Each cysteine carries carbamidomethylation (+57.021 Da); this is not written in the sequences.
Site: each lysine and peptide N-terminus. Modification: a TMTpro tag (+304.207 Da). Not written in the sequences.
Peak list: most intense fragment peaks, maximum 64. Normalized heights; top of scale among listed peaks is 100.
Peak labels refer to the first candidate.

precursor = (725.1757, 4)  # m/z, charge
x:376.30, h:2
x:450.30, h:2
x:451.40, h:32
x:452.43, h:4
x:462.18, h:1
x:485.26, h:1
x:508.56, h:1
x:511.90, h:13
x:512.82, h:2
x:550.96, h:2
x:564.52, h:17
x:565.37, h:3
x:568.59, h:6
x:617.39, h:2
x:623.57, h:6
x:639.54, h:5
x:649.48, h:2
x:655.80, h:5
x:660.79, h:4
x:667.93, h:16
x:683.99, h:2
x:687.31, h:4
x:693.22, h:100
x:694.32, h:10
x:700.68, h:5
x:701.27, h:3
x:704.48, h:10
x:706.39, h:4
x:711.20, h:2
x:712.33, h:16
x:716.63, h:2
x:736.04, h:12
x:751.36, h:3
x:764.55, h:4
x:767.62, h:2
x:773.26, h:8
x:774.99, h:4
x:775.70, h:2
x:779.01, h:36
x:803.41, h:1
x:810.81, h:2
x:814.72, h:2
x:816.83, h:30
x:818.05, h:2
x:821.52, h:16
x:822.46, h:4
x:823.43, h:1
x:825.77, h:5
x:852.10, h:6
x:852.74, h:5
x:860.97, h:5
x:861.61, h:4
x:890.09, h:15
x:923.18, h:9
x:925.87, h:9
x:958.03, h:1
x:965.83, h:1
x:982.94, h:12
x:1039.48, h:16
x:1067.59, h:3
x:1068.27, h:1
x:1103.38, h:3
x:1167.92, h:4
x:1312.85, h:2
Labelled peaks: 451.40 -> y1 +K, 564.52 -> y2 +L, 693.22 -> y3 +E, 764.55 -> y4 +A, 821.52 -> y5 +G, 890.09 -> y14++, 376.30 -> b1 +A, 511.90 -> b4++ +DKV, 774.99 -> b9++, 825.77 -> b10++ +T, 860.97 -> b11++ +A, 925.87 -> b12++ +E, 982.94 -> b13++ +N, 1039.48 -> b14++ +I, 1067.59 -> b15++ +G, 1103.38 -> b16++ +A, 1167.92 -> b17++ +E, 852.10 -> b11-H2O++, 452.43 -> y1 iso1, 565.37 -> y2 iso1, 694.32 -> y3 iso1, 822.46 -> y5 iso1
Best match: ADKVPSLTQTAENIGAELK
Confidence: very strong, 99%
PTMs: only the fixed ones | Theoretical neutral mass: 2896.6691 Da | Precursor error: +1.6 ppm | Explained intensity: 56% | Bond coverage: 13 of 18 | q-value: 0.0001 | Source protein: Proton-coupled zinc antiporter SLC30A9, mitochondrial (Slc30a9, B2RU82)

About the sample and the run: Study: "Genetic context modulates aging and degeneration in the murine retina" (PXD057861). This one is from Mus musculus. Experimental condition: material: retina; mixed conditions: nine mouse strains at 4, 12 and 18 months, both sexes, plus pooled carrier channel. Proteins were cut into peptides with trypsin. The mass spectrometer used was Orbitrap Eclipse, with CID as the fragmentation method. Fragment tolerance: 0.5 m/z.